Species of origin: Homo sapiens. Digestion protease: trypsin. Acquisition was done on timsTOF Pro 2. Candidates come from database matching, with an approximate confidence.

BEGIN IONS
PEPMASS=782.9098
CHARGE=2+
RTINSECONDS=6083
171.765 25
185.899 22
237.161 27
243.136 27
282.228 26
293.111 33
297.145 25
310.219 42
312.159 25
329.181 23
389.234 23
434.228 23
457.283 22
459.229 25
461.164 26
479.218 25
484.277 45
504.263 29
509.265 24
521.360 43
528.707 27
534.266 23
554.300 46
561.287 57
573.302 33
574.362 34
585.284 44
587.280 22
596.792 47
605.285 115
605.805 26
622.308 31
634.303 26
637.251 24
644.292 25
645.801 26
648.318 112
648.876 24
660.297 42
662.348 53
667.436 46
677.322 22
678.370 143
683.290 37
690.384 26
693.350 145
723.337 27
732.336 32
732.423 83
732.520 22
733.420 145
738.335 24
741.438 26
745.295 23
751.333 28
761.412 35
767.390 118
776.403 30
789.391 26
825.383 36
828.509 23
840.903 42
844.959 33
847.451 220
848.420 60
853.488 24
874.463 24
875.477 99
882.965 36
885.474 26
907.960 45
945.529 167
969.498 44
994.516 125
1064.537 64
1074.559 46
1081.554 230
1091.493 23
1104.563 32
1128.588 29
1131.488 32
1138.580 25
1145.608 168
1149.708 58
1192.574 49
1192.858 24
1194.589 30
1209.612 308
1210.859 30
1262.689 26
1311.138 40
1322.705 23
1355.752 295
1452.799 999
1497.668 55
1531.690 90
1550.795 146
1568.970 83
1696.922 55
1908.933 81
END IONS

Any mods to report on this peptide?
None to report.

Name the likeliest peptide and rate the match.
ELLQSFDSALQSVK [99%]

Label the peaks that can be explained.
1209.61 -> y11, 1081.55 -> y10, 847.45 -> y8, 994.52 -> y9, 732.42 -> y7, 1064.54 -> y10-NH3, 1192.57 -> y11-NH3, 596.79 -> y11-NH3 2+, 484.28 -> b4, 574.36 -> y5, 1104.56 -> b10, 243.14 -> b2, 1322.71 -> y12

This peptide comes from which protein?
E3 SUMO-protein ligase RanBP2 (RANBP2, P49792), residues 257 to 270.

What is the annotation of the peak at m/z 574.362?
The identity of the m/z 574.362 peak is y5: the last 5 residues (LQSVK), charge 1+.

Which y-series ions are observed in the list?
y5, y7, y8, y9, y10, y11 and y12.

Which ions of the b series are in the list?
b2, b4 and b10.